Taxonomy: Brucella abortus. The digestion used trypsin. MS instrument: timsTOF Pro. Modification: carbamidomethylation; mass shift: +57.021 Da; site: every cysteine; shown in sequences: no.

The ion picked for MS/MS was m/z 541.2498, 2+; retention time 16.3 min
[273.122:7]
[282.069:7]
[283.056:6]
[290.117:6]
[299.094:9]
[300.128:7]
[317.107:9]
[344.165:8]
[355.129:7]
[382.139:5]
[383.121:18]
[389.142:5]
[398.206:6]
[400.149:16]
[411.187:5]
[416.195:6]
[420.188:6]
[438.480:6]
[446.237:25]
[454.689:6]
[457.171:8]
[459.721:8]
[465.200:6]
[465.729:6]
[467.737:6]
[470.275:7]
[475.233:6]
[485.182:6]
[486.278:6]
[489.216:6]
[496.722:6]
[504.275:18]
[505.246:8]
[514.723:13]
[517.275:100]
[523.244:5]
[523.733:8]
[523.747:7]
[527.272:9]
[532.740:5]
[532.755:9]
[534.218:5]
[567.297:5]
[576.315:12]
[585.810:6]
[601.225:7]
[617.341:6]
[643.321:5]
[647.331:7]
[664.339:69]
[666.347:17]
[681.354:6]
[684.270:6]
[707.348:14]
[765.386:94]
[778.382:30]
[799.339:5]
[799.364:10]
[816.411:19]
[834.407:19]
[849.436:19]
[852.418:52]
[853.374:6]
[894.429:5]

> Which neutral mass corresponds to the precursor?
Computed: 1080.485 Da. Method: (m/z − 1.00728) × 2.

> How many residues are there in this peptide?
10 amino acid residues.

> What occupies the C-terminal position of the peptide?
Arginine (R)

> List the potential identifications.
DNSTFAEAAR
Conf.: confident, 99%

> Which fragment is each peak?
  299.094 b3-H2O
  317.107 b3
  400.149 b4-H2O
  446.237 y4
  517.275 y5
  532.740 prec-NH3++
  664.339 y6
  765.386 y7
  834.407 y8-H2O
  852.418 y8

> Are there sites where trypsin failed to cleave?
No, none.

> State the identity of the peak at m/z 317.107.
That's b3 at m/z 317.107, in other words the first 3 residues (DNS), charge 1+.

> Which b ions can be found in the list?
b3.

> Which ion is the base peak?
m/z 517.275 is assigned as y5, that is, the last 5 residues (AEAAR), charge 1+.